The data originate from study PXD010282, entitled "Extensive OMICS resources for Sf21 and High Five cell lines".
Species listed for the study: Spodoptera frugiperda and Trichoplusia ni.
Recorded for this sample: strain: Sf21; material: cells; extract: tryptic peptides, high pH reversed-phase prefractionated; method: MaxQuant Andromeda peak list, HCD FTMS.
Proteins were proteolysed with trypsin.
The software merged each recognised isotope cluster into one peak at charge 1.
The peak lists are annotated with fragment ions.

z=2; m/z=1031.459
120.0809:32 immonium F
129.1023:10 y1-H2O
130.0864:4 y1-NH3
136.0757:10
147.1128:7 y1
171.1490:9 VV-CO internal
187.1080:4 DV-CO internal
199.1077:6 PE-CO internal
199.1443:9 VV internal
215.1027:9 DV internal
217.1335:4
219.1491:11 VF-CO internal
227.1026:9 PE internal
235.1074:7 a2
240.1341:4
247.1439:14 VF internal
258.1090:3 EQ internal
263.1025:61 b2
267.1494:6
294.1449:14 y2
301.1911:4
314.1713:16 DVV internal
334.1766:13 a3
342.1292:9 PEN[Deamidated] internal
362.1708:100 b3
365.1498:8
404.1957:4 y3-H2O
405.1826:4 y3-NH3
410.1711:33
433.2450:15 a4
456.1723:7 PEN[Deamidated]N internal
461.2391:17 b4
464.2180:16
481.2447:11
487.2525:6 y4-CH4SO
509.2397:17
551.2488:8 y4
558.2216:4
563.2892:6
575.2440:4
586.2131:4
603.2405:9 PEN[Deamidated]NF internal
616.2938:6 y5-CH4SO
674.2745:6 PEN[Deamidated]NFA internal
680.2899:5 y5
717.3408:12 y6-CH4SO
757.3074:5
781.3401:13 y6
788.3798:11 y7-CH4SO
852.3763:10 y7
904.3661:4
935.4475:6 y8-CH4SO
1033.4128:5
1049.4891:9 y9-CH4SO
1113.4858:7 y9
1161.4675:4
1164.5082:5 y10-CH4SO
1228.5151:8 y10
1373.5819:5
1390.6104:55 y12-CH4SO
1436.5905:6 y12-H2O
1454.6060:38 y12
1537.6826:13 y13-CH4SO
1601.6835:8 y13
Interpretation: FDVVFPEN[Deamidated]NFATEEQM[Oxidation]K, highly likely, 95%
Molecular formula: C92H132N20O32S
Matched intensity: 81%
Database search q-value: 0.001
Protein match: DnaJ homolog subfamily A member 2 (SFRICE015690.2, A0A2H1W8L9)
Location: 328-344